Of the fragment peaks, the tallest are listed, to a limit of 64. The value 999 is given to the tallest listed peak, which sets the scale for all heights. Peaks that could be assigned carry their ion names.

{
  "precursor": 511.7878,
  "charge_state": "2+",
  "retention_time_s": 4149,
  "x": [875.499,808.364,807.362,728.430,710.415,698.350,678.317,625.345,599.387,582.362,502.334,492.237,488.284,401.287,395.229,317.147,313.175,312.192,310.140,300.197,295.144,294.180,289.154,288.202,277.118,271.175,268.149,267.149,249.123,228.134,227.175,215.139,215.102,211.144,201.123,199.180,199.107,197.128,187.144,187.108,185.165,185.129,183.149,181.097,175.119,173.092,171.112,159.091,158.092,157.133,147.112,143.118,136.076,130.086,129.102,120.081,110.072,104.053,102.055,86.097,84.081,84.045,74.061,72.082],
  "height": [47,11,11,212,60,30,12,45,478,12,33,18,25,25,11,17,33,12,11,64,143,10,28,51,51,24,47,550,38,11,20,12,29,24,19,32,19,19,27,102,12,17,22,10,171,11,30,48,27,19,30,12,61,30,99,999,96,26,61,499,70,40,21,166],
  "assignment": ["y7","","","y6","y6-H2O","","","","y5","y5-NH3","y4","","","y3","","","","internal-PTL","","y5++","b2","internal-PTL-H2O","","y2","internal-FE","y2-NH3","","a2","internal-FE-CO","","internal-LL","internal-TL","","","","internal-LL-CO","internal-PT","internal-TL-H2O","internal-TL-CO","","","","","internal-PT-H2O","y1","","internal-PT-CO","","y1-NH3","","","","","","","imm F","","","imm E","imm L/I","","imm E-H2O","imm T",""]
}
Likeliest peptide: FFEPTLLR, 0.99
PTMs: none; Chemical formula: C50H75N11O12; Calculated monoisotopic mass: 1021.5597 Da; Precursor mass error: +1.3 ppm; Bond coverage: 7 of 7; Protein match: Aldehyde dehydrogenase family protein (MXAN_2326, Q1D9X7); Protein positions: 346-353; Order not shown by the fragments: none

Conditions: The biological source of the sample is Myxococcus xanthus DK 1622. The enzyme used for digestion was trypsin. Instrument = Q Exactive.